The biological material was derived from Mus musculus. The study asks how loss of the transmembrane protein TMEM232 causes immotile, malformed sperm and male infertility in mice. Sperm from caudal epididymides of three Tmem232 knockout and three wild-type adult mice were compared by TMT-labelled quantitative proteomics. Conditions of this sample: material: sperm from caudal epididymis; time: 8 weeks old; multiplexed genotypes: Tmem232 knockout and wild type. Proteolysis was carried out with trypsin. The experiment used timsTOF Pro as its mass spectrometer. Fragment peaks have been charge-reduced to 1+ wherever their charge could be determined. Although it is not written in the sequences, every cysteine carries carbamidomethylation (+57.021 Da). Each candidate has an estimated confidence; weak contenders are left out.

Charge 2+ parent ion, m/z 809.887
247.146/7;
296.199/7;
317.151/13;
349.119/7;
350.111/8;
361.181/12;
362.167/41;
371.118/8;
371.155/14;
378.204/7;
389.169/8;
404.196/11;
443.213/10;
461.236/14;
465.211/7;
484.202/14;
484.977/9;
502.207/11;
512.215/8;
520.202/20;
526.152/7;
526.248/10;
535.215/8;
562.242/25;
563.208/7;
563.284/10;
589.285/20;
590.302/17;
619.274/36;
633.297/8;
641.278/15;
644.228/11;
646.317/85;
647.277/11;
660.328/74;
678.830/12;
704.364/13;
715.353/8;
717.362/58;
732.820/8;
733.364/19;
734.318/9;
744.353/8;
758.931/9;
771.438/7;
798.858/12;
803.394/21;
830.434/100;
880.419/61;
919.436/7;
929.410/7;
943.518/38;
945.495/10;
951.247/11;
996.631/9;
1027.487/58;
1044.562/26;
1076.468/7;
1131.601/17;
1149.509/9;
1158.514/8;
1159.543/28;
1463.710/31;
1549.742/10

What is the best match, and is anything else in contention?
DVFVMFYAPWSEK
Estimated probability: 0.99

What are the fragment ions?
ion	m/z
y5	646.317
y6	717.362
y7	880.419
y8	1027.487
y9	1158.514
b3	362.167
b4	461.236

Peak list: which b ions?
b3 and b4.